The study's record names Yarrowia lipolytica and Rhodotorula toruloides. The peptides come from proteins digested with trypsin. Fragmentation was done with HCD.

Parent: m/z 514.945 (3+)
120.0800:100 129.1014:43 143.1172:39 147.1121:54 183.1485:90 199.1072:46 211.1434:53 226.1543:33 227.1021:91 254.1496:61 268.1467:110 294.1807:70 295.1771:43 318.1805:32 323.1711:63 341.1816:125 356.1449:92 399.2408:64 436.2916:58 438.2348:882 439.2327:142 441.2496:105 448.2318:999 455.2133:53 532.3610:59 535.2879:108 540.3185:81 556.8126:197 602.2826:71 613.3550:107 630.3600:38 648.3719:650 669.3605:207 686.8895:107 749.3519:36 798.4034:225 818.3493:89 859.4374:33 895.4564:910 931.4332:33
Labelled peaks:
m/z 147.1121: y1+
m/z 294.1807: y2+
m/z 441.2496: y3+
m/z 540.3185: y4+
m/z 669.3605: y5+
m/z 798.4034: y6+
m/z 895.4564: y7+
m/z 448.2318: y7++
m/z 226.1543: b2+
m/z 341.1816: b3+
m/z 438.2348: b4+
m/z 535.2879: b5+
m/z 268.1467: b5++
m/z 648.3719: b6+
m/z 129.1014: y1-H2O+
m/z 323.1711: b3-H2O+
m/z 630.3600: b6-H2O+
m/z 183.1485: int(PL-CO)
m/z 199.1072: int(PE-CO)
m/z 211.1434: int(PL)
m/z 227.1021: int(PE)
m/z 356.1449: int(PEE)
m/z 455.2133: int(PEEV)
m/z 602.2826: int(PEEVF)
m/z 749.3519: int(PEEVFF)
m/z 120.0800: immonium F
Assignment: KPDPPLPEEVFFK [almost certain]
Molecular formula: C75H111N15O20 | Calculated monoisotopic mass: 1541.8130 Da | Cleavages seen: 11 of 12 | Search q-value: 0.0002 | Order not shown by the fragments: K1-P2